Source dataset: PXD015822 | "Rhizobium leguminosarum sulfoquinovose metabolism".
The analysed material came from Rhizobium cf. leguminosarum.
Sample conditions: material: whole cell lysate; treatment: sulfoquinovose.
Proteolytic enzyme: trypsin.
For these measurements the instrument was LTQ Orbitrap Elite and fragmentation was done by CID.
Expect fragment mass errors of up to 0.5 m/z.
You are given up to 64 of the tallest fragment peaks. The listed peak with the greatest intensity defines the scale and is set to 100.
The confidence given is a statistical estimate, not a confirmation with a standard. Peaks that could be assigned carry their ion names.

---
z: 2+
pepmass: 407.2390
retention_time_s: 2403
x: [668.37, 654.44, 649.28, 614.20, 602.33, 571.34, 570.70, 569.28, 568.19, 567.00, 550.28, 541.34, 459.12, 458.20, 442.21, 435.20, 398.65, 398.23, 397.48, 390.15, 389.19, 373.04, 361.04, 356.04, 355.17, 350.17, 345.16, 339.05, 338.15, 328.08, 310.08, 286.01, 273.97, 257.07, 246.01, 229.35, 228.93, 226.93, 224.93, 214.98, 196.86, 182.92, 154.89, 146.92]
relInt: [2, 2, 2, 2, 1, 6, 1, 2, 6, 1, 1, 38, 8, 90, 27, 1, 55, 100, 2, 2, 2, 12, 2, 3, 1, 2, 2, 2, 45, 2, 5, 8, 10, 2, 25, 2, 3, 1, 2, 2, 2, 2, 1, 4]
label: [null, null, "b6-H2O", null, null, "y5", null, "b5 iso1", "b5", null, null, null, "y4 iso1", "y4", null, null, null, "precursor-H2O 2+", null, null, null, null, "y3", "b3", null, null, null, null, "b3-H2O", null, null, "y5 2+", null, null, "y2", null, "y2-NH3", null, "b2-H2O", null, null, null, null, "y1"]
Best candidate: EILPDVK, probable
Monoisotopic mass: 812.4644 Da
Precursor error: -1.1 ppm
Intensity explained: 62%
Bond coverage: 5 of 6
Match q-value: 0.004
Measured neutral mass: 812.463 Da